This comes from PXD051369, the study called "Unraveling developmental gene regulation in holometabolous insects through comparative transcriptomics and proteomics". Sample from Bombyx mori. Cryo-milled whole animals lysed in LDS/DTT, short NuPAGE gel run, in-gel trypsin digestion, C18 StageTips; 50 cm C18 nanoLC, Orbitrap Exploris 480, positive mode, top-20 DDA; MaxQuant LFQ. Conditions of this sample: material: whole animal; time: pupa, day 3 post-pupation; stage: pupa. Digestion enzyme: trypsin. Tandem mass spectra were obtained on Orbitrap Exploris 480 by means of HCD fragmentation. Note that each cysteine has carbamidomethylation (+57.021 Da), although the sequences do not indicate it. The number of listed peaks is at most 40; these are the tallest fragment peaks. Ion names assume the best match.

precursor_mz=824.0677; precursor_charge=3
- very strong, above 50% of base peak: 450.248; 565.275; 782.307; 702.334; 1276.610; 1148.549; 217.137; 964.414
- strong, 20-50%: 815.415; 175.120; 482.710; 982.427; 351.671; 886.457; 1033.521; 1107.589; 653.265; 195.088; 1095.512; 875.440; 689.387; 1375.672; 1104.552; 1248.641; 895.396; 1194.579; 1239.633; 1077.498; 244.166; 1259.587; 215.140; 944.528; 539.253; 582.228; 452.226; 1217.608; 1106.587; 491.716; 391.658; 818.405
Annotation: 175.120 (y1 +R), 450.248 (y4 +GAF), 565.275 (y5 +N[Deamidated]), 702.334 (y6 +H), 351.671 (y6 2+), 815.415 (y7 +L), 886.457 (y8 +A), 1033.521 (y9 +F), 1148.549 (y10 +D), 1276.610 (y11 +Q), 1375.672 (y12 +V), 195.088 (b2 +HG), 582.228 (b6), 653.265 (b7 +A), 782.307 (b8 +E), 391.658 (b8 2+), 895.396 (b9 +L), 982.427 (b10 +S), 491.716 (b10 2+), 1095.512 (b11 +L), 1194.579 (b12 +V), 1259.587 (y11-NH3), 964.414 (b10-H2O), 482.710 (b10-H2O 2+), 1077.498 (b11-H2O), 539.253 (b11-H2O 2+)
Assignment: HGNDSAAELSLVQDFALHN[Deamidated]GAFR (0.99)
Calculated mass: 2469.1673 Da; Mass error: +5.7 ppm; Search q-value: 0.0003; Neutral mass: 2469.181 Da; Residues whose order the peaks leave open: H1-G2, N3-A6, G20-F22